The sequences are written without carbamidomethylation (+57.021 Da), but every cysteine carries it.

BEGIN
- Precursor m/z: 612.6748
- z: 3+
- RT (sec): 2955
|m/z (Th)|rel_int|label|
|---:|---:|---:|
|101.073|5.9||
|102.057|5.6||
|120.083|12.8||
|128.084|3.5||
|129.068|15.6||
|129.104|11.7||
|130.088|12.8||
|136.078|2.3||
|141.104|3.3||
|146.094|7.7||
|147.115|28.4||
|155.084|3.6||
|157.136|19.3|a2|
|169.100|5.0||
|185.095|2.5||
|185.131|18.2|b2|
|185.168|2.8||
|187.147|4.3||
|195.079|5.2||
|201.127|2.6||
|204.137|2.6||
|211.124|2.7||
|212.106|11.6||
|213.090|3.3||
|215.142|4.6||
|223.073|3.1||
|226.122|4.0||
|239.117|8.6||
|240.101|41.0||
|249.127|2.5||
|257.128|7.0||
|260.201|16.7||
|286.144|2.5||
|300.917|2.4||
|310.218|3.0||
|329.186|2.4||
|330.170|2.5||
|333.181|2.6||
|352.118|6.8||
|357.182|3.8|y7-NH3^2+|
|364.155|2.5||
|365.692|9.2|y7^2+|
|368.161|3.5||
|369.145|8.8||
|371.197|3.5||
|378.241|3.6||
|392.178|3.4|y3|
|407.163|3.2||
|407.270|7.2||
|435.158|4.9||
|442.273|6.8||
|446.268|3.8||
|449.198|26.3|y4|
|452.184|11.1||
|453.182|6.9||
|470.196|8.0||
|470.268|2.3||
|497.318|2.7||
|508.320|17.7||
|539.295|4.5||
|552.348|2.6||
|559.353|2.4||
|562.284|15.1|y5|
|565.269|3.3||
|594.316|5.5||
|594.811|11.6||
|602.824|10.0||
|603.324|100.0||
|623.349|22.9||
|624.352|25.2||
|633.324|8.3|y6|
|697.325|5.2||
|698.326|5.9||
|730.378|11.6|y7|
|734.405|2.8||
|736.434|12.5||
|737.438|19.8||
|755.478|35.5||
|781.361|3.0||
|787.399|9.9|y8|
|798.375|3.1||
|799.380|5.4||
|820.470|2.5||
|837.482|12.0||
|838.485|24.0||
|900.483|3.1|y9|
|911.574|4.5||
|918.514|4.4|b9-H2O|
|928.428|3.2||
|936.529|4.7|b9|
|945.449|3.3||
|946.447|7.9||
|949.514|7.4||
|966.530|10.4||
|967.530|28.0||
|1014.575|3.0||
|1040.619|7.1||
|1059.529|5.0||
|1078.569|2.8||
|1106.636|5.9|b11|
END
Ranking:
  AIIAIHDTTLGPALGGCR	90%
Modified residues: only the fixed ones
Formula: C79H134N24O24S
Calculated mass: 1834.9724 Da
Error: +16.4 ppm
Intensity explained: 16%
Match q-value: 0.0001
Protein match: Branched-chain amino acid dehydrogenase (bcd, A0A1D2KIR8)
Position in protein: 26-43
Precursor neutral mass: 1835.003 Da
Order taken from the database: A1-I2, I3-T9, G16-R18
Looks chimeric with: QQETLDTFLK (2+), giving y1 (147.115), b2 (257.128), y2 (260.201), y3 (407.270), y4 (508.320), y5 (623.349), y6 (736.434), y7 (837.482), y8 (966.530)

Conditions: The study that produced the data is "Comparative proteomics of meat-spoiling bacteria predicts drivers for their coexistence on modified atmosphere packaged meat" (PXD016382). Sample conditions: material: bacterial cells; medium: meat simulation medium; time: exponential growth phase. For digestion, trypsin was used. Spectra were recorded on Q Exactive HF-X using HCD fragmentation.